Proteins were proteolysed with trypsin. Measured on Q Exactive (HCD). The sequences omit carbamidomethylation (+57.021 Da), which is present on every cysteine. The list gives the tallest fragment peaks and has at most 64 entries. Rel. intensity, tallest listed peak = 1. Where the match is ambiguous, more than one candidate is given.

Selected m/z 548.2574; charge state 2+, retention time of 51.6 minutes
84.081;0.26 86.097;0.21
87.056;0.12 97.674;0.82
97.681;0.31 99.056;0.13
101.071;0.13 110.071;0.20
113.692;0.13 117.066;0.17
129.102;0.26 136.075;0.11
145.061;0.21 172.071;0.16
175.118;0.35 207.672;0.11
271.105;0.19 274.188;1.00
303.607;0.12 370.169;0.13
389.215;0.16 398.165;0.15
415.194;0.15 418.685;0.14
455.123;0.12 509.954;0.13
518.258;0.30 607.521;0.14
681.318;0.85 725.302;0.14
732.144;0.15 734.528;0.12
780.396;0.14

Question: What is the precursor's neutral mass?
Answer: Evaluating 2 × (m/z − 1.00728) gives 1094.500 Da.

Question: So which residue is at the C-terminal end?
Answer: Arginine [R].

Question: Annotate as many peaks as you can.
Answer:
- y1, 175.118
- y2, 274.188
- y3, 389.215
- y4, 518.258
- y5, 681.318
- y6, 780.396
- b2, 145.061
- b5, 415.194
- b5-NH3, 398.165
- a2, 117.066
- internal-GN, 172.071
- immonium N, 87.056
- immonium Y, 136.075

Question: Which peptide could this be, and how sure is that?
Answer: GSGNVYEDVR
How sure: confident
Could also be: none in contention

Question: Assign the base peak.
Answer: m/z 274.188 is due to y2, that is, the last 2 residues (VR), charge 1+.

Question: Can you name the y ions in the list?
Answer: y1, y2, y3, y4, y5 and y6.

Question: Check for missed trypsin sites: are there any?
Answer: Count: 0.